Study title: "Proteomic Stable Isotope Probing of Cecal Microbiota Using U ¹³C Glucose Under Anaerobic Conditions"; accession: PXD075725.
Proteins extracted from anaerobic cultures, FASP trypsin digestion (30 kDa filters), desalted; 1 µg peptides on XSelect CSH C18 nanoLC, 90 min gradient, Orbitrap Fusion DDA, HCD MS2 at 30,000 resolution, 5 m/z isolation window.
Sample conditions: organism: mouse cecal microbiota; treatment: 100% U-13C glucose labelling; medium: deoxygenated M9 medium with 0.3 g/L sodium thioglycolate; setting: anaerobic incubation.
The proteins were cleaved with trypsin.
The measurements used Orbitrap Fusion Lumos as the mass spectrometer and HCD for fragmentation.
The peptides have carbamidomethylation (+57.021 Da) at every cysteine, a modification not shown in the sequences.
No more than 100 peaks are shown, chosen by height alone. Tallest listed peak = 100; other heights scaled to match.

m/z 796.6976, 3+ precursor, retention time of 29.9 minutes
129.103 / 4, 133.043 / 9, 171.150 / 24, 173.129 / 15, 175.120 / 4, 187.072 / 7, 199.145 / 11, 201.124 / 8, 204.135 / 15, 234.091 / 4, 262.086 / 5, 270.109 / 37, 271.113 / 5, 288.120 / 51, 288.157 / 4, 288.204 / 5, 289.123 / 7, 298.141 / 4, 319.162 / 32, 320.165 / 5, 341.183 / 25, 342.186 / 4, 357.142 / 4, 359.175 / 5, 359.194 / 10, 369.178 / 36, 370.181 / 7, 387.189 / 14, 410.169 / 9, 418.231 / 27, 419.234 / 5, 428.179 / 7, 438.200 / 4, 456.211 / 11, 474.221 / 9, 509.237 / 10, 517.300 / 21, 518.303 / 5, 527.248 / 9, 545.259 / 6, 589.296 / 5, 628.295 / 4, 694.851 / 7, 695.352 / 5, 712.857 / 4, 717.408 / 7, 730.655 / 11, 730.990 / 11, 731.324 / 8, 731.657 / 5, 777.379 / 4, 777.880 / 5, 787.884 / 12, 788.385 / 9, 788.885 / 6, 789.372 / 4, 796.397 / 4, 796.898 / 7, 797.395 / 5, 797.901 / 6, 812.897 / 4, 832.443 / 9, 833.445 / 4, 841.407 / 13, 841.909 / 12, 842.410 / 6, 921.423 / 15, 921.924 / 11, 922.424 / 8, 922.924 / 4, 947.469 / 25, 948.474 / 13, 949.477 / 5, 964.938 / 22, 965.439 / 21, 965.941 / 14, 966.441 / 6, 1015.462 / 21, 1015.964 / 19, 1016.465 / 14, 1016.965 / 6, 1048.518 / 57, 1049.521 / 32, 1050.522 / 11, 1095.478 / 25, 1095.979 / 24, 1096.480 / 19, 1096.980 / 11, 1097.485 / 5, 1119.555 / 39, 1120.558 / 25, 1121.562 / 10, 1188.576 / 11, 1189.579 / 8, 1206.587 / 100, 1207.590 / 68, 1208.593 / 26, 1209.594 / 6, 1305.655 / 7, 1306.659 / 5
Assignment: VVCTSCGAEFESGSTVKGDELR
Confidence: almost certain, 99%
Mods: only the fixed ones
Chemical formula: C97H158N28O38S2
Monoisotopic mass: 2387.0733 Da
Mass error: -1.0 ppm
Bond coverage: 11 of 21
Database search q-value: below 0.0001
What each peak is: 133.043: Imm-C(cam), 171.150: a2, 175.120: y1, 199.145: b2, 288.204: y2, 359.175: b3, 589.296: y5, 712.857: y13++, 730.655: y20+++, 730.990: y20+++ M+1, 731.324: y20+++ M+2, 731.657: y20+++ M+3, 777.379: y14++, 777.880: y14++ M+1, 812.897: y15++, 841.407: y16++, 841.909: y16++ M+1, 842.410: y16++ M+2, 921.423: y17++, 921.924: y17++ M+1, 922.424: y17++ M+2, 922.924: y17++ M+3, 964.938: y18++, 965.439: y18++ M+1, 965.941: y18++ M+2, 966.441: y18++ M+3, 1015.462: y19++, 1015.964: y19++ M+1, 1016.465: y19++ M+2, 1016.965: y19++ M+3, 1095.478: y20++, 1095.979: y20++ M+1, 1096.480: y20++ M+2, 1096.980: y20++ M+3